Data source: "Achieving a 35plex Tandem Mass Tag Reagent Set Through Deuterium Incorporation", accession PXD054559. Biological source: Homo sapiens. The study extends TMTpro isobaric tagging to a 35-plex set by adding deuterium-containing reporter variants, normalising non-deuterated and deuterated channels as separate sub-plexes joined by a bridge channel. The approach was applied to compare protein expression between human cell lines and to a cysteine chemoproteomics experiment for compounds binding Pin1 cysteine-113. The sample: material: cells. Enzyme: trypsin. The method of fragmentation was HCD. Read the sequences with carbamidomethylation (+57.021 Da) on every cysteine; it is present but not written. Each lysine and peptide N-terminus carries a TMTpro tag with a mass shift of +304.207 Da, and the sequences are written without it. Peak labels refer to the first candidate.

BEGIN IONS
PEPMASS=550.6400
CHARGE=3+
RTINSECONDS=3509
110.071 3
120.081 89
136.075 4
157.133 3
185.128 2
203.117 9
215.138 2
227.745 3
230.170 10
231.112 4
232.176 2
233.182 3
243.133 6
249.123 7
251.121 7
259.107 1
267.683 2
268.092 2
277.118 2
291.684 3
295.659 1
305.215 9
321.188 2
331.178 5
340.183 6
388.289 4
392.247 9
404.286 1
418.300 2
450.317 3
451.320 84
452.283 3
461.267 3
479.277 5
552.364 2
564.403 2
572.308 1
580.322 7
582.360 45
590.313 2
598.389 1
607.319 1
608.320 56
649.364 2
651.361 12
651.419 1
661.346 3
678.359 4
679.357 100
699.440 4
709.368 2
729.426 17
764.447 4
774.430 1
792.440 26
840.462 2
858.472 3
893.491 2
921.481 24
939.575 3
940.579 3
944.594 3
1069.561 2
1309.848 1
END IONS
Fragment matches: 679.357 b4, 120.081 Imm-F, 451.320 y1, 608.320 b3, 582.360 y2, 792.440 b5, 921.481 b6, 729.426 y3, 651.361 a4, 305.215 whole tag, 392.247 b1, 249.123 int(EF-CO), 580.322 a3, 243.133 int(LE), 479.277 b2, 764.447 a5, 661.346 b4-H2O, 461.267 b2-H2O, 157.133 int(AL-CO), 858.472 y4, 291.684 y2²⁺, 215.138 int(LE-CO), 893.491 a6, 185.128 int(AL), 277.118 int(EF), 840.462 y4-H2O, 590.313 b3-H2O, 774.430 b5-H2O, 259.107 int(EF-H2O)
Peptide call: SSEALEFMK
How sure: very high
Other contenders: none close
Calculated monoisotopic mass: 1648.8991 Da | Mass error: -0.6 ppm | Share of listed intensity explained: 83% | Bonds covered: 8 of 8 | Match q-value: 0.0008 | Source protein: BSD domain-containing protein 1 (BSDC1, Q9NW68) | Position in protein: 25-33 | Neutral mass: 1648.898 Da | Residues whose order the peaks leave open: none